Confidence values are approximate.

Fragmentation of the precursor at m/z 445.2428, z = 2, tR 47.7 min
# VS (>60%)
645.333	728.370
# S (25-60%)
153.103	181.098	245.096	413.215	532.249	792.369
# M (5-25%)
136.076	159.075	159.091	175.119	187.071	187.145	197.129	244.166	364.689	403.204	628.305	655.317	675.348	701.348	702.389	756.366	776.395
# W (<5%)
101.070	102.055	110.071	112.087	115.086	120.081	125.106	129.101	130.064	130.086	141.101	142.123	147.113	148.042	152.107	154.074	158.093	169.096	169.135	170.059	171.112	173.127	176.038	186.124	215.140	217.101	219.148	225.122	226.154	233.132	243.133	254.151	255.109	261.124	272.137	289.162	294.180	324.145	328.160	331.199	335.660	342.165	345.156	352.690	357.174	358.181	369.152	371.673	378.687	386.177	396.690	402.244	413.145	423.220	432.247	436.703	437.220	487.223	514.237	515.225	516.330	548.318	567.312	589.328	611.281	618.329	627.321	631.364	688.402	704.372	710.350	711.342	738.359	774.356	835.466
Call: LTGWTSPK (very likely)
Elemental formula: C41H64N10O12; Calculated monoisotopic mass: 888.4705 Da; Precursor mass error: +0.6 ppm; Cleavages seen: 7 of 7; Protein's organism: Bombyx mori; Observed mass: 888.471 Da; Residues whose order the peaks leave open: none
Ions assigned: 147.11 y1 | 244.17 y2 | 331.20 y3 | 432.25 y4 | 618.33 y5 | 675.35 y6 | 776.40 y7 | 215.14 b2 | 129.10 y1-18 | 130.09 y1-17 | 226.15 y2-18 | 197.13 b2-18 | 254.15 b3-18 | 187.15 a2 | 159.09 imm W

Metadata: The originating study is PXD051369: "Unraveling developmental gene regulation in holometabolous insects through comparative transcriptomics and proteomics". Sample origin: Bombyx mori. The sample: material: whole animal; time: pupa, day 3 post-pupation; stage: pupa. The proteins were cleaved with trypsin. Mass spectrometer Orbitrap Exploris 480, fragmentation HCD.